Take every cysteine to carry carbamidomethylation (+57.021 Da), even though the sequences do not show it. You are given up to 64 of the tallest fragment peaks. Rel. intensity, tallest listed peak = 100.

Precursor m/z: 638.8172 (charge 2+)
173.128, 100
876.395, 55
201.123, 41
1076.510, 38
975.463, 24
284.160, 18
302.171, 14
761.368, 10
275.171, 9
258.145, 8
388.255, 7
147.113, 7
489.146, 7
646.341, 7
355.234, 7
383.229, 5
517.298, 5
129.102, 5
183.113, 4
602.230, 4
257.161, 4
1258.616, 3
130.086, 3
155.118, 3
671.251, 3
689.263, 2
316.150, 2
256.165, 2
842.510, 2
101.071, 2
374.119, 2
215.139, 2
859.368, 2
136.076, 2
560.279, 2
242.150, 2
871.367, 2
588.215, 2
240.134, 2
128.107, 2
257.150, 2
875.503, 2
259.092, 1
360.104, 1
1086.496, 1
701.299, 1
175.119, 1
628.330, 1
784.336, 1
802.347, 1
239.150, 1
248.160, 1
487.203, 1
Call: SLTVDDEEIQK, probability 0.99
Chemical formula: C53H89N13O23; Precursor mass error: +0.3 ppm; Explained intensity: 90%; Measured neutral mass: 1275.620 Da
Annotated peaks:
- 147.113: y1
- 275.171: y2
- 388.255: y3
- 517.298: y4
- 646.341: y5
- 761.368: y6
- 876.395: y7
- 975.463: y8
- 1076.510: y9
- 201.123: b2
- 302.171: b3
- 129.102: y1-H2O
- 130.086: y1-NH3
- 257.161: y2-H2O
- 258.145: y2-NH3
- 628.330: y5-H2O
- 859.368: y7-NH3
- 183.113: b2-H2O
- 284.160: b3-H2O
- 383.229: b4-H2O
- 871.367: b8-H2O
- 173.128: a2
- 215.139: internal LT
- 242.150: internal IQ
- 259.092: internal EE
- 316.150: internal TVD
- 360.104: internal DDE
- 374.119: internal DEE
- 487.203: internal DEEI
- 489.146: internal DDEE
- 101.071: imm. Q

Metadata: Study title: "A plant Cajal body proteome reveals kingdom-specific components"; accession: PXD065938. Origin (species): Nicotiana benthamiana. Digestion protease: trypsin. The peak lists were processed by MaxQuant, which moves fragments of known charge to their 1+ m/z.